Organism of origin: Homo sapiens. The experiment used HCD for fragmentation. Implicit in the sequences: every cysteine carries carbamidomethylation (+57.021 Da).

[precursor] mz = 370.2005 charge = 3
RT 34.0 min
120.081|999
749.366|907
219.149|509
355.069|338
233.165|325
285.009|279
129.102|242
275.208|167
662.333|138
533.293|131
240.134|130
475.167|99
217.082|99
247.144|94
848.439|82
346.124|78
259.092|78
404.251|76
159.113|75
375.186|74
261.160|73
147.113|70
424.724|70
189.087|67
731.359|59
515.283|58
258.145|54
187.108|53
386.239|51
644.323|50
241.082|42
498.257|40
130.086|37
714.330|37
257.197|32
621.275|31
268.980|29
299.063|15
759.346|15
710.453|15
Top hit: LFVSEEEKK
ID confidence: confident, 99%
Molecular formula: C50H81N11O17 | Monoisotopic mass: 1107.5812 Da | Mass error: -1.4 ppm | Explained intensity: 85% | Stretches of unproven order: none
Explained peaks:
120.081 → imm(F)
129.102 → y1-18
130.086 → y1-17
147.113 → y1
159.113 → internal-VS-28
187.108 → internal-VS
189.087 → internal-SE-28
217.082 → internal-SE
219.149 → internal-FV-28
233.165 → a2
241.082 → internal-EE-18
247.144 → internal-FV
257.197 → y2-18
258.145 → y4-18(2+)
259.092 → internal-EE
261.160 → b2
275.208 → y2
346.124 → internal-SEE
375.186 → y6(2+)
386.239 → y3-18
404.251 → y3
424.724 → y7(2+)
475.167 → internal-SEEE
498.257 → y8(2+)
515.283 → y4-18
533.293 → y4
644.323 → y5-18
662.333 → y5
731.359 → y6-18
749.366 → y6
848.439 → y7